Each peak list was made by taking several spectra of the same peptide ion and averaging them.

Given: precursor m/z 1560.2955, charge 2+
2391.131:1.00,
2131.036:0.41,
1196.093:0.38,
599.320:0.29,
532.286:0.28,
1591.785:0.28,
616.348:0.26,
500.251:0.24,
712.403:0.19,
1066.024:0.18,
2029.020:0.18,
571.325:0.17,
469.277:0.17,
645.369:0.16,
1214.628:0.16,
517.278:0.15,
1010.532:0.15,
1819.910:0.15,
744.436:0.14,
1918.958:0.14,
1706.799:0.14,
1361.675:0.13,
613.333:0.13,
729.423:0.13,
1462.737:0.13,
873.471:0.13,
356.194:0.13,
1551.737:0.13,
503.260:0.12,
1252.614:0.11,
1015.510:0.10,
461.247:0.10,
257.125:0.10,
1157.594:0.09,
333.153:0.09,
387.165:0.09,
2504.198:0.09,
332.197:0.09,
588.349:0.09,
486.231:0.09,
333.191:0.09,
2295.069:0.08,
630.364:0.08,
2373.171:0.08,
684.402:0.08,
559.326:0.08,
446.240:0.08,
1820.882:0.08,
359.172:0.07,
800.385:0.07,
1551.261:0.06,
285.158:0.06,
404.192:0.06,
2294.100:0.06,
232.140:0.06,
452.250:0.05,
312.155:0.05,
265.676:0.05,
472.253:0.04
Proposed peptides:
- IVANAFLPYPDVLDETFGFHEVIAQTGR | confident
Mods: none
Calculated monoisotopic mass: 3118.5764 Da
Cleavages seen: 21 of 27
Protein: Ribosomal RNA small subunit methyltransferase C (rsmC, P39406)
Position in protein: 301-328
Residues the ladder does not order: I1-A5, P10-D11, G27-R28
Fragment ions:
y2	232.140
int. ANA	257.125
int. VAN	285.158
int. PDV	312.155
int. AFL	332.197
int. NAF	333.153
y3	333.191
int. VANA	356.194
int. ANAF	404.192
int. NAFL	446.240
b5-NH3	452.250
y4	461.247
b5	469.277
y5	532.286
a6	588.349
b6-NH3	599.320
b6	616.348
y6	645.369
b7-NH3	712.403
b7	729.423
y7	744.436
y8	873.471
y9	1010.532
y19^2	1066.024
y10	1157.594
y21^2	1196.093
y11	1214.628
y22^2	1252.614
y12	1361.675
y13	1462.737
precursor-H2O^2	1551.261
precursor-NH3^2	1551.737
y14	1591.785
y15	1706.799
y16	1819.910
y17	1918.958
y19	2131.036
y20	2294.100
y20 13C	2295.069
y21-H2O	2373.171
y21	2391.131
y22	2504.198

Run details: The analysed material came from Escherichia coli. Fragmentation method: HCD.